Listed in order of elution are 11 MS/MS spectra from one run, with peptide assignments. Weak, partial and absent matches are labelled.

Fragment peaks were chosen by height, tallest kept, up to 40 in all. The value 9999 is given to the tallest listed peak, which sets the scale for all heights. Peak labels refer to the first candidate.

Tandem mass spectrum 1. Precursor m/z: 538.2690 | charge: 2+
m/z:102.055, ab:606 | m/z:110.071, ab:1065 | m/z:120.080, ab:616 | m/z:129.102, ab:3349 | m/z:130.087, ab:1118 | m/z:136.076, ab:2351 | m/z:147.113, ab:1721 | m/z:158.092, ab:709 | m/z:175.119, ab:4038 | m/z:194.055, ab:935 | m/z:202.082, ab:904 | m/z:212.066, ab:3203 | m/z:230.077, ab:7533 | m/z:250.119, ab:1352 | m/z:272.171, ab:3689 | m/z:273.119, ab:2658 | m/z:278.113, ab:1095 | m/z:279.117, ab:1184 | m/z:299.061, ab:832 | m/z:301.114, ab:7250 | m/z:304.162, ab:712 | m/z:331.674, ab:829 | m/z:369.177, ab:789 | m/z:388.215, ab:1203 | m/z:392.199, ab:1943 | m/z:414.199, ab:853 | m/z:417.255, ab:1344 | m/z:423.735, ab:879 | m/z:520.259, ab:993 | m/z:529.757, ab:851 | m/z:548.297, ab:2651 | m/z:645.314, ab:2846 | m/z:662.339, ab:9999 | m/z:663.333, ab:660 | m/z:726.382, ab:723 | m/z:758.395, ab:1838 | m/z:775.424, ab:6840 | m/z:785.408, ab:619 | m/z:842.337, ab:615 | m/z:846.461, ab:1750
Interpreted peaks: y1-NH3 at 158.092, y1 at 175.119, a2 at 202.082, b2-H2O at 212.066, b2 at 230.077, a3 at 273.119, b3 at 301.114, y5 2+ at 331.674, y6 2+ at 388.215, b4 at 414.199, y3 at 417.255, y7 2+ at 423.735, precursor-NH3 2+ at 529.757, y4 at 548.297, y5-NH3 at 645.314, y5 at 662.339, y6-NH3 at 758.395, y6 at 775.424, y7 at 846.461
Ranked matches:
#1 [Formyl]-SNALNMNKR (confidence 0.90)
Molecular formula: C42H74N16O15S | Mass error: -0.5 ppm | Source protein: Nebulin (Neb, A0A571BF58) | Measured neutral mass: 1074.523 Da

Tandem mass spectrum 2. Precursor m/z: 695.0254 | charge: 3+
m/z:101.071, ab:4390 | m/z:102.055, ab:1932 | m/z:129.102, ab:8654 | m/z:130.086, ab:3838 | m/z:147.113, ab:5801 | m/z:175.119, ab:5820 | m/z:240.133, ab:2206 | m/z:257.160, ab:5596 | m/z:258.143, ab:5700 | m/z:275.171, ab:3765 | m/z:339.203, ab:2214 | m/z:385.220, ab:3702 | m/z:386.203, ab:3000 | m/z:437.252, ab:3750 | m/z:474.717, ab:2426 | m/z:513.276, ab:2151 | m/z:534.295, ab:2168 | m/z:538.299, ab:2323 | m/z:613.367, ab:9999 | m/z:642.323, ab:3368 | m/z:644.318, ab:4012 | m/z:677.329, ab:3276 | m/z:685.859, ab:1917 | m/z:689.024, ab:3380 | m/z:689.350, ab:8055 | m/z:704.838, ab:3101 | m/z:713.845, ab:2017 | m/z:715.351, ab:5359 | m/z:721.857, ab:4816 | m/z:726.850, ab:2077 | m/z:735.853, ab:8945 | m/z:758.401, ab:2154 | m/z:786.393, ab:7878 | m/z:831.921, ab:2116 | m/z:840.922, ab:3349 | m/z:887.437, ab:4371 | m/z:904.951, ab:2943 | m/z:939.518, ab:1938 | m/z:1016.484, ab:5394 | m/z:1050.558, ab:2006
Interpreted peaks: immonium Q at 101.071, immonium E at 102.055, y1-H2O at 129.102, y1-NH3 at 130.086, y1 at 147.113, y2-H2O at 257.160, y2-NH3 at 258.143, y2 at 275.171, PLQ internal at 339.203, b3 at 385.220, y3-NH3 at 386.203, b4 at 513.276, y9 2+ at 534.295, y5 at 613.367, b5 at 644.318, precursor-H2O 3+ at 689.024, precursor-NH3 3+ at 689.350, b6 at 715.351, b13-H2O 2+ at 726.850, b13 2+ at 735.853, a7 at 758.401, b7 at 786.393, b15-H2O 2+ at 831.921, b15 2+ at 840.922, b8 at 887.437, b16 2+ at 904.951, y8 at 939.518, b9 at 1016.484, y9-NH3 at 1050.558
Ranked matches:
#1 IRDQMAATEQD[Dehydrated]KTPLQQK (confidence 0.65)
#2 IRDQMAATEQDKT[Dehydrated]PLQQK (confidence 0.25)
Source protein: Sarcoplasmic/endoplasmic reticulum calcium ATPase 1 (Atp2a1, Q8R429) | Measured neutral mass: 2082.054 Da

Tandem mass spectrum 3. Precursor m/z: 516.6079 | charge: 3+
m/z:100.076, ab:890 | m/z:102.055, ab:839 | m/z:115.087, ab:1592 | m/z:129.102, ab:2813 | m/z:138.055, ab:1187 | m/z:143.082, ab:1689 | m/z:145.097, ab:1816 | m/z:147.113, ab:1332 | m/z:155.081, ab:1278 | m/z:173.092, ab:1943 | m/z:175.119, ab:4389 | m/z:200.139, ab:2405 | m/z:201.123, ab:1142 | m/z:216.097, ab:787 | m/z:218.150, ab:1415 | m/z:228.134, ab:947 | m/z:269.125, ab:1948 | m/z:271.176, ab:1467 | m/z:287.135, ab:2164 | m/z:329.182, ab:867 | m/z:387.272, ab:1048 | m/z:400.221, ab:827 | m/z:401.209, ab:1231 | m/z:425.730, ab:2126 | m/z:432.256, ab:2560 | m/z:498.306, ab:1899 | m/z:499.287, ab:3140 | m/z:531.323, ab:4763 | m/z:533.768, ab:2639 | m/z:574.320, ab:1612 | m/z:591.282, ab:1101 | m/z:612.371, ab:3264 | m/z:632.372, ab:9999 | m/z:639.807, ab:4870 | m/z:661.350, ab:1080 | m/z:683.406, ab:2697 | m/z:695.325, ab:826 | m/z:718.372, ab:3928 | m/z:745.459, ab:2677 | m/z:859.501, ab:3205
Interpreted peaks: immonium E at 102.055, y1-H2O at 129.102, y1 at 147.113, b2 at 200.139, y2-NH3 at 201.123, y2 at 218.150, b3 at 329.182, b5 at 499.287, y6 at 574.320, b6 at 612.371, y7 at 661.350, b7 at 683.406, y8 at 718.372
Ranked matches:
#1 KAEIGIAM[Oxidation]GSGT[Formyl]AVAK (confidence 0.80)
#2 KAEIGIAM[Oxidation]GS[Formyl]GTAVAK (confidence 0.05)
Measured neutral mass: 1546.802 Da

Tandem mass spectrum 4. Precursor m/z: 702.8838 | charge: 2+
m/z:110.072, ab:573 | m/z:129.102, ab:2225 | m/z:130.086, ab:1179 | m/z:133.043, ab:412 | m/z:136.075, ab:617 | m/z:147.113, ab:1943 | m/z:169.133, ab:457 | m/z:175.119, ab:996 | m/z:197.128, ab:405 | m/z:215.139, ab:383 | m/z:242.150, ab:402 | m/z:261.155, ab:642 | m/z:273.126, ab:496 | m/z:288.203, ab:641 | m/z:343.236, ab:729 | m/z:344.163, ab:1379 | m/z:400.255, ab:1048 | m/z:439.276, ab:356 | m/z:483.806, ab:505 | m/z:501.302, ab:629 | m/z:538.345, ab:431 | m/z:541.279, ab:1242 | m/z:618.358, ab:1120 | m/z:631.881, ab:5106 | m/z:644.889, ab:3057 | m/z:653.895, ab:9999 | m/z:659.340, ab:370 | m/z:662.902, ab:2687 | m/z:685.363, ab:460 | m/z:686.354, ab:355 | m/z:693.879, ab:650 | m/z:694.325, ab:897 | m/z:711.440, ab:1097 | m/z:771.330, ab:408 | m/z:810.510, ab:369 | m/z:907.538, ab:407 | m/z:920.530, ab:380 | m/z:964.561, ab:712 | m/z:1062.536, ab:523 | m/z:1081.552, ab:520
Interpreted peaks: a2 at 129.102, y1-NH3 at 130.086, y1 at 147.113, VP-CO internal at 169.133, VP internal at 197.128, LT internal at 215.139, y3 at 343.236, y4 at 400.255, y9 2+ at 483.806, y5 at 501.302, precursor-H3PO4 2+ at 653.895, precursor-H2O 2+ at 693.879, b6 at 694.325, y7 at 711.440, y8 at 810.510, b9-H3PO4 at 907.538, b10-H3PO4 at 964.561, b10 at 1062.536
Ranked matches:
#1 VGTT[Phospho]RVPLTGPVK (confidence 0.55)
#2 VGT[Phospho]TRVPLTGPVK (confidence 0.40)
Source protein: Sarcoplasmic/endoplasmic reticulum calcium ATPase 1 (Atp2a1, Q8R429) | Measured neutral mass: 1403.753 Da

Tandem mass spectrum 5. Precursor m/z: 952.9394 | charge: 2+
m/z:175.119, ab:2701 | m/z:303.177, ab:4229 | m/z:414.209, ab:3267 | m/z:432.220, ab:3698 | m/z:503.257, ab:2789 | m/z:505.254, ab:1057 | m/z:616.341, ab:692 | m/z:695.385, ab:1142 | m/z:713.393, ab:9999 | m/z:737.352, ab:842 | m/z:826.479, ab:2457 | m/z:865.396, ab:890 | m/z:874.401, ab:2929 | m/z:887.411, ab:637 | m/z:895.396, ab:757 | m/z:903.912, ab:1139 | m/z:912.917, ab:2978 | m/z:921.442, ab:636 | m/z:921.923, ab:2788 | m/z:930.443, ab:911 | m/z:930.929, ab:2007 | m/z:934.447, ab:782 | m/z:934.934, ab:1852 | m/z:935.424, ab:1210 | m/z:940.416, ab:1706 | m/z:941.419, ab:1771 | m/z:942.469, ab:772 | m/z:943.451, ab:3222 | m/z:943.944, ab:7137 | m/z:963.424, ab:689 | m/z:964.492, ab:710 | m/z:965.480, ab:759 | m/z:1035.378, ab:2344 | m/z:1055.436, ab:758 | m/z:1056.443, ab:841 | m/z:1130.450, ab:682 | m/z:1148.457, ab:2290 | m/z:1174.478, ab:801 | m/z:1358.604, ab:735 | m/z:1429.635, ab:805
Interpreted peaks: y1 at 175.119, y2 at 303.177, y3-H2O at 414.209, y3 at 432.220, y4 at 503.257, y5 at 616.341, y6-H2O at 695.385, y6 at 713.393, y7 at 826.479, b8 at 940.416, b8 isotope at 941.419, b10-H2O at 1174.478
Ranked matches:
#1 AYTGREFDDLPLAEQR, carrying an aluminium ion in place of three protons (+23.958 Da) at an undetermined site (confidence 0.90)
Source protein: Sarcoplasmic/endoplasmic reticulum calcium ATPase 1 (Atp2a1, Q8R429) | Measured neutral mass: 1903.864 Da

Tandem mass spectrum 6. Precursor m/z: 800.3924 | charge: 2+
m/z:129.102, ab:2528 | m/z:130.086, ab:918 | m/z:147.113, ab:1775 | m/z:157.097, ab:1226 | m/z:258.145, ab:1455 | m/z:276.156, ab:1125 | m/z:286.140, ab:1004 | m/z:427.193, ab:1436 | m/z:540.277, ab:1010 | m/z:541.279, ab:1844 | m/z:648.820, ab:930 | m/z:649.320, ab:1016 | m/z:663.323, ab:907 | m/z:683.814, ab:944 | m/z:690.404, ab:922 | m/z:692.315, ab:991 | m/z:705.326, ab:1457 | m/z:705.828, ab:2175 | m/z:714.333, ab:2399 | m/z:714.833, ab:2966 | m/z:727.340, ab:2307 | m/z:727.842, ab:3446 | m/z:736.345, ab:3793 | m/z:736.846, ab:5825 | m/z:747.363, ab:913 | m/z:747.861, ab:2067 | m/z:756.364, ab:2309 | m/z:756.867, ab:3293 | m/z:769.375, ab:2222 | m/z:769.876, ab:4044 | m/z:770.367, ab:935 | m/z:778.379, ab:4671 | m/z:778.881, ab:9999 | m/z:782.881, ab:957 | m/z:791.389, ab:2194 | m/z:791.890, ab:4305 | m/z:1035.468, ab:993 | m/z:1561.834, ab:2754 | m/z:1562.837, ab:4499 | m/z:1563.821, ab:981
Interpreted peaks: a2 at 129.102, y1-NH3 at 130.086, y1 at 147.113, b2 at 157.097, a3 at 258.145, y2 at 276.156, b3 at 286.140, y12-H2O 2+ at 648.820, y12-NH3 2+ at 649.320, y6 at 690.404, precursor-H2O 2+ at 791.389
Ranked matches:
#1 VGEATETALTTLVEK + a calcium ion in place of two protons (+37.947 Da) (site open) (confidence 0.40)
Measured neutral mass: 1598.770 Da

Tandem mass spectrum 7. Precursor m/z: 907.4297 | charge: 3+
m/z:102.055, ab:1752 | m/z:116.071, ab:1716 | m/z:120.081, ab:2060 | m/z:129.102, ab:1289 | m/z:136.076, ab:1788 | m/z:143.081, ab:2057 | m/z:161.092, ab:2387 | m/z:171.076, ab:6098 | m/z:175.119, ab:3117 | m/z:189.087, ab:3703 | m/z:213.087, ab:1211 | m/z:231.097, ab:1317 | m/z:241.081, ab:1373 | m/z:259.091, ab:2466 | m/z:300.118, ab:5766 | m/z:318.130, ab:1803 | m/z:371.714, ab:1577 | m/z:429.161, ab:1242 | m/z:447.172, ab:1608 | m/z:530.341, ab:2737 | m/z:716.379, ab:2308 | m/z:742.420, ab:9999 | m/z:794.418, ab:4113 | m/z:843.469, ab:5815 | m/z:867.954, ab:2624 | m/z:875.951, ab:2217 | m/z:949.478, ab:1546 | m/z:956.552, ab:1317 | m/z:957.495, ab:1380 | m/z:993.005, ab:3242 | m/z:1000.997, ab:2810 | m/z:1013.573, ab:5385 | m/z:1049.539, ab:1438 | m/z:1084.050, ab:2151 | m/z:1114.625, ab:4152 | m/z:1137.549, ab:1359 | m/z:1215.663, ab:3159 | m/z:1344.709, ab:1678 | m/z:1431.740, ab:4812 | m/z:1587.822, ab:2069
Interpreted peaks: no assignments
Ranked matches: unassigned
Measured neutral mass: 2719.267 Da

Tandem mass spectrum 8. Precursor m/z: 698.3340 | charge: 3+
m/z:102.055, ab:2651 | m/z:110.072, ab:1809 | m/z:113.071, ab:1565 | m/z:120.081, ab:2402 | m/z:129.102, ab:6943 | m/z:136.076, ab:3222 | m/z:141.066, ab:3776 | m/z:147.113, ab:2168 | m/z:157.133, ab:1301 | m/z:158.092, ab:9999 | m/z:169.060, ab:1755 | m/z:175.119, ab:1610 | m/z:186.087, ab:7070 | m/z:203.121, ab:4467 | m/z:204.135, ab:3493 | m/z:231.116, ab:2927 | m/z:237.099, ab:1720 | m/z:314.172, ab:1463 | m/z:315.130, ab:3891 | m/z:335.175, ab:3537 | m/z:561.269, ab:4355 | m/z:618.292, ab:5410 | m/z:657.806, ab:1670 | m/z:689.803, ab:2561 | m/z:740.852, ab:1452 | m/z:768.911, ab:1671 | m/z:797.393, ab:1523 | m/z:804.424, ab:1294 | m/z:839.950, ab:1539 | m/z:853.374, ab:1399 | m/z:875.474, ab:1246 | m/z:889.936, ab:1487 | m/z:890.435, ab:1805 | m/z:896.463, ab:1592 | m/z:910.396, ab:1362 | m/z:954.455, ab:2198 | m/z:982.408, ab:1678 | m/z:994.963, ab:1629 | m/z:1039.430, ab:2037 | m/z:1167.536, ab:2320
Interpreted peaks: immonium E at 102.055, y1-H2O at 129.102, immonium Y at 136.076, y1 at 147.113, a2 at 158.092, b2-NH3 at 169.060, b2 at 186.087, y2 at 204.135, AIE internal at 314.172, b3 at 315.130, y3 at 335.175, y5 at 561.269, y12 2+ at 740.852, y13 2+ at 797.393, y7 at 853.374, y15 2+ at 889.936, y15 2+ isotope at 890.435, y16 2+ at 954.455, y9 at 1167.536
Ranked matches:
#1 NAENAIEALK[Carbamidomethyl]EYEPEMGK (confidence 0.40)
#2 NAENAIEALKEYEPE[Carbamidomethyl]MGK (confidence 0.10)
#3 NAENAIEALKEYE[Carbamidomethyl]PEMGK (confidence 0.10)
#4 NAENAIEALKE[Carbamidomethyl]YEPEMGK (confidence 0.10)
Measured neutral mass: 2091.980 Da

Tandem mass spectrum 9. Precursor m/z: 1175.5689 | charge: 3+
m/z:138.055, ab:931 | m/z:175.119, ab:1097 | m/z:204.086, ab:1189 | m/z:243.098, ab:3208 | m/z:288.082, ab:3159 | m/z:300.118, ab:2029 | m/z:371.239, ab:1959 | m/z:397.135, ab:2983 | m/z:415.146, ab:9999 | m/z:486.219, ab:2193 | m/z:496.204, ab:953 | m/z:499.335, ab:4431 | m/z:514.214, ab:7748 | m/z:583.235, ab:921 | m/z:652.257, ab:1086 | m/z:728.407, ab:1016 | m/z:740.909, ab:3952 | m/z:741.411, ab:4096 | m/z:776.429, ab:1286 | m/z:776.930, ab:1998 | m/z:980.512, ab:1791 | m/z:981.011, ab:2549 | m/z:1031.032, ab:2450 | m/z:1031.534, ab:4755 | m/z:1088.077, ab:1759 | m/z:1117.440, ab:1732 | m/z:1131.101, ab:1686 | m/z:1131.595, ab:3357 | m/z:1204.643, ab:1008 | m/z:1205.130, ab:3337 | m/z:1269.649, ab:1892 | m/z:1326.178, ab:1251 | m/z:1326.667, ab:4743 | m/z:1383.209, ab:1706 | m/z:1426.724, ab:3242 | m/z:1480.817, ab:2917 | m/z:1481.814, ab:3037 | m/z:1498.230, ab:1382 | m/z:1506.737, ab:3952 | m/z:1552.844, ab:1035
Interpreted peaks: y1 at 175.119, b2 at 243.098, DGD internal at 288.082, b3 at 300.118, y3 at 371.239, b4-H2O at 397.135, b4 at 415.146, a5 at 486.219, b5-H2O at 496.204, y4 at 499.335, b5 at 514.214, y6 at 728.407, y13 2+ at 740.909, y13 2+ isotope at 741.411, y14 2+ at 776.429, y14 2+ isotope at 776.930, y18 2+ at 980.512, y18 2+ isotope at 981.011, y19 2+ at 1031.032, y19 2+ isotope at 1031.534, b10 at 1117.440, y21 2+ at 1131.101, y21 2+ isotope at 1131.595, y24 2+ at 1326.178, y13 at 1480.817, y13 isotope at 1481.814
Ranked matches:
#1 [Formyl]-VDGDVC[Carbamidomethyl]SLNEFSITGSTYAPEGEVLKNDKPVR (confidence 0.40)
Measured neutral mass: 3523.685 Da

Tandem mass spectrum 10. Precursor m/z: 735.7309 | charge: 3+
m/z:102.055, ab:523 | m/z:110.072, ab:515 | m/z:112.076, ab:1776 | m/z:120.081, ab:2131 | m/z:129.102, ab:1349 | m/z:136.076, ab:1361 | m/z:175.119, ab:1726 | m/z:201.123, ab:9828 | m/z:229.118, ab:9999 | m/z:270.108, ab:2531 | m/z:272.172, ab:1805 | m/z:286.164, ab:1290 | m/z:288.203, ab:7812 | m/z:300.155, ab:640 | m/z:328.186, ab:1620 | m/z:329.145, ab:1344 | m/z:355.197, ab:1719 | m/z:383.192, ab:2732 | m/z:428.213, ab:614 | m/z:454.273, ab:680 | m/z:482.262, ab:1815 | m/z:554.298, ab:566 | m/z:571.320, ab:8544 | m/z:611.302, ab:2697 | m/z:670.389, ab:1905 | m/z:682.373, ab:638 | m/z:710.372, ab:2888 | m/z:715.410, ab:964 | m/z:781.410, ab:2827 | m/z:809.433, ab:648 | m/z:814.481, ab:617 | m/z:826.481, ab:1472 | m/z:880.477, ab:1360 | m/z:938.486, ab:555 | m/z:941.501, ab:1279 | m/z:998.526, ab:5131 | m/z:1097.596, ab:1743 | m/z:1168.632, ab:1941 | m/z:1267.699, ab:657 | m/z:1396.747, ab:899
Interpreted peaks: immonium E at 102.055, y1 at 175.119, a2 at 201.123, b2 at 229.118, PGD internal at 270.108, y5 2+ at 286.164, y2 at 288.203, EVA internal at 300.155, b3 at 328.186, GDK[Formyl] internal at 329.145, PGDI internal at 383.192, VGDK[Formyl] internal at 428.213, b5 at 482.262, y5-NH3 at 554.298, y5 at 571.320, PGDIVE internal at 611.302, y6 at 670.389, a7 at 682.373, b7 at 710.372, b8 at 809.433, y7 at 826.481, b9 at 938.486, y8 at 941.501, y9 at 998.526, y10 at 1097.596, y11 at 1168.632, y12 at 1267.699, y13 at 1396.747
Ranked matches:
#1 DIVPGDIVEVAVGDK[Formyl]VPADIR (confidence 0.45)
#2 DIVPGDIVEVAVGDK[Formyl]VPADLR (confidence 0.45)
Measured neutral mass: 2204.171 Da

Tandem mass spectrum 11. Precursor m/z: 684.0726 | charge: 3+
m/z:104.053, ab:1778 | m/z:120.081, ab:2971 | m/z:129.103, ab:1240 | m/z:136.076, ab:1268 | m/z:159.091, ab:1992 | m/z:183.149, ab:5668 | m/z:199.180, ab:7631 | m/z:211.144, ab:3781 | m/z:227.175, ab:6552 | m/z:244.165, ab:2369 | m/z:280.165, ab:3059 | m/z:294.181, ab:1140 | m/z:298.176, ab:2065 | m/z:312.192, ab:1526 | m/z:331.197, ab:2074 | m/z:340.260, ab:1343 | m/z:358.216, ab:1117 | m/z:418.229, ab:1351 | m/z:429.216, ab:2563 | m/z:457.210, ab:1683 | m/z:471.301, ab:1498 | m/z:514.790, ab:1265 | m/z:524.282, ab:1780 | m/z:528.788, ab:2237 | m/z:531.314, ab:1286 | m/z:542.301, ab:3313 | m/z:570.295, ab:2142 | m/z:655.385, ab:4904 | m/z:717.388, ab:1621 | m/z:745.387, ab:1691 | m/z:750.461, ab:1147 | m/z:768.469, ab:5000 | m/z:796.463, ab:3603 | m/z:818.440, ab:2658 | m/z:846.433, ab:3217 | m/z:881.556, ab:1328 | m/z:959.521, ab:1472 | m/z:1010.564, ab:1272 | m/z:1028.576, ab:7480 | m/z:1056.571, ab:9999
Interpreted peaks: no assignments
Ranked matches: no reliable match
Measured neutral mass: 2049.196 Da

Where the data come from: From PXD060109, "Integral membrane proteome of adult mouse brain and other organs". The sample analysed here came from Mus musculus. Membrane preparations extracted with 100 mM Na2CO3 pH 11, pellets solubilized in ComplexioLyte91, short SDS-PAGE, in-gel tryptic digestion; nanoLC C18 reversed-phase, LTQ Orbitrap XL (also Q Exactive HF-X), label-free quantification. Recorded for this sample: genotype: wild type; material: skeletal muscle; extract: integral membrane fraction (carbonate-extracted); time: adult. The protease used was trypsin.